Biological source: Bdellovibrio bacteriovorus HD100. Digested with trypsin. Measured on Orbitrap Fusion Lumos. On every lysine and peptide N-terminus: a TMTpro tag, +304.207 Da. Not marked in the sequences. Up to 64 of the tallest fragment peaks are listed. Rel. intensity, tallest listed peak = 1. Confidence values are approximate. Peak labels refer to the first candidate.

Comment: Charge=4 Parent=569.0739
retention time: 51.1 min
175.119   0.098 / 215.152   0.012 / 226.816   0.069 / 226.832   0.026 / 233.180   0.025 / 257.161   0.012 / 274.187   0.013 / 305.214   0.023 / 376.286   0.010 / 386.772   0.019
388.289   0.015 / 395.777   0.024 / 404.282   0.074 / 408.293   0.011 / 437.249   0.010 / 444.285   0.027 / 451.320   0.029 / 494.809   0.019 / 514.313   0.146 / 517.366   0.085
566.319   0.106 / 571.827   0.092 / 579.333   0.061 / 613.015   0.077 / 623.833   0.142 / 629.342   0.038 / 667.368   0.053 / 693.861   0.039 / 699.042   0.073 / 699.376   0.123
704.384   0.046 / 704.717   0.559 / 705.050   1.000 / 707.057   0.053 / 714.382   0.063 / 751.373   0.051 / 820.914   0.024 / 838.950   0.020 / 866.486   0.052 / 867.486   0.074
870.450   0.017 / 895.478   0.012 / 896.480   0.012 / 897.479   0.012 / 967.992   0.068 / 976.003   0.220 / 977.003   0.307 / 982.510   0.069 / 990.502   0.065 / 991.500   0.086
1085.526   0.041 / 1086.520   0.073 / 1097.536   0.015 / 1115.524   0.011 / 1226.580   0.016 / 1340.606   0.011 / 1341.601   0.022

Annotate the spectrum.
| m/z | ion |
|---|---|
| 175.12 | y1 |
| 274.19 | y2 |
| 437.25 | y3 |
| 514.31 | y6^2 |
| 571.83 | y7^2 |
| 629.34 | y8^2 |
| 693.86 | y9^2 |
| 751.37 | y10^2 |
| 404.28 | b1 |
| 517.37 | b2 |
| 386.77 | b4^2 |
| 444.29 | b5^2 |
| 566.32 | b7^2 |
| 623.83 | b8^2 |
| 579.33 | b10^3 |
| 613.02 | b11^3 |
| 667.37 | b12^3 |
| 257.16 | y2-NH3 |
| 820.91 | y11-NH3^2 |
| 870.45 | y12-NH3^2 |
| 376.29 | a1 |
| 305.21 | cleaved tag |

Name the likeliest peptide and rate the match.
- VLVRDEDDGKTYVR: very strong, 99%

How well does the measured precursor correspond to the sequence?
The theoretical m/z is 569.0741, which gives an error of -0.3 ppm.